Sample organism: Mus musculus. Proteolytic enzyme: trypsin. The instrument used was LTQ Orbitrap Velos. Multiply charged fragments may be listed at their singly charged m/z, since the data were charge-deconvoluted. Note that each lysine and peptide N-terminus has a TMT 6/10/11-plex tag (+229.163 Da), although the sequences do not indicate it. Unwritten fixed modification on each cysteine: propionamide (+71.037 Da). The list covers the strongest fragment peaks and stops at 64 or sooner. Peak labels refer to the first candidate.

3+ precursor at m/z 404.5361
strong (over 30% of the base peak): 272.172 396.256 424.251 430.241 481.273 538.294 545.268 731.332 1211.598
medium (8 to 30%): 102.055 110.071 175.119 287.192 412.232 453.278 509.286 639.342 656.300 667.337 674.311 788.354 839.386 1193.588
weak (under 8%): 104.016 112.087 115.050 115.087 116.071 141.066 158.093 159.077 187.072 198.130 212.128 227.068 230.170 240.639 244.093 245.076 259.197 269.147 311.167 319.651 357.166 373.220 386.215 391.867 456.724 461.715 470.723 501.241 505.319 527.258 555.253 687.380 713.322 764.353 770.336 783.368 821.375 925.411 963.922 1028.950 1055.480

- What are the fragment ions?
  {"175.119": "y1", "272.172": "y2", "373.220": "y3", "430.241": "y4", "545.268": "y5", "674.311": "y6", "731.332": "y7", "788.354": "y8", "925.411": "y9", "287.192": "b1", "424.251": "b2", "481.273": "b3", "538.294": "b4", "667.337": "b5", "839.386": "b7", "470.723": "b8^2", "158.093": "y1-NH3", "412.232": "y4-H2O", "527.258": "y5-H2O", "656.300": "y6-H2O", "713.322": "y7-H2O", "357.166": "y7-H2O^2", "764.353": "b6-H2O", "821.375": "b7-H2O", "461.715": "b8-H2O^2", "259.197": "a1", "396.256": "a2", "453.278": "a3", "639.342": "a5", "1211.598": "prec", "115.050": "GG internal", "141.066": "GT-H2O internal", "159.077": "GT internal", "187.072": "GE internal", "227.068": "ED-H2O internal", "244.093": "GGE internal", "245.076": "ED internal", "102.055": "immonium E", "110.071": "immonium H", "112.087": "immonium R-NH3", "230.170": "whole tag"}

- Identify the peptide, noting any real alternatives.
  GHGGEDGTPR
Probability: 99%
Runners-up: none close